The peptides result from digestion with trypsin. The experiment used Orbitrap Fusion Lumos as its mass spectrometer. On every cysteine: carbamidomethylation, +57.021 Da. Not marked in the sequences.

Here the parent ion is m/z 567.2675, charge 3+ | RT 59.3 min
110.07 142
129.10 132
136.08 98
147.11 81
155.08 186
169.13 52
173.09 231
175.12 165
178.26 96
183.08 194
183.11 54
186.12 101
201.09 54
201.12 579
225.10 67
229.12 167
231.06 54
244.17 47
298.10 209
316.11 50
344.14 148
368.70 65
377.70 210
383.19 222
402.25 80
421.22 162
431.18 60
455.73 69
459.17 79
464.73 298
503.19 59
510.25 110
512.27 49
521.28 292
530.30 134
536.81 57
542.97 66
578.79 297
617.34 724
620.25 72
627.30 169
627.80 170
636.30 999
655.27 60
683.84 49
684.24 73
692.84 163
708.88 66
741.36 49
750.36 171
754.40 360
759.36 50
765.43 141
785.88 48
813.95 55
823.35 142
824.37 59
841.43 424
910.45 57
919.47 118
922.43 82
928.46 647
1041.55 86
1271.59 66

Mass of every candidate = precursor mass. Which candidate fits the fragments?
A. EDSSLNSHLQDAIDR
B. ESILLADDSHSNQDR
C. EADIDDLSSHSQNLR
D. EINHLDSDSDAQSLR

C = EADIDDLSSHSQNLR. The matched b and y ions number 2 for A, 2 for B, 20 for C and 2 for D.

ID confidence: 99%
Assigned peaks:
imm H 110.07
a2 173.09
y1 175.12
b2-H2O 183.08
int. LS-H2O 183.11
b2 201.09
int. LS 201.12
int. SH 225.10
int. DI 229.12
int. DD 231.06
b3-H2O 298.10
b3 316.11
int. DID 344.14
y6-H2O++ 368.70
y6++ 377.70
y3 402.25
y7++ 421.22
int. DDLS 431.18
y8-H2O++ 455.73
int. DIDD 459.17
y8++ 464.73
y9-H2O++ 512.27
y9++ 521.28
y4 530.30
y10++ 578.79
y5 617.34
y11-H2O++ 627.30
y11-H2O++ M+1 627.80
y11++ 636.30
y12-H2O++ 683.84
y12++ 692.84
y13-H2O++ 741.36
y13++ 750.36
y6 754.40
y14++ 785.88
y7 841.43
y8-H2O 910.45
y8 928.46
y9 1041.55
y11 1271.59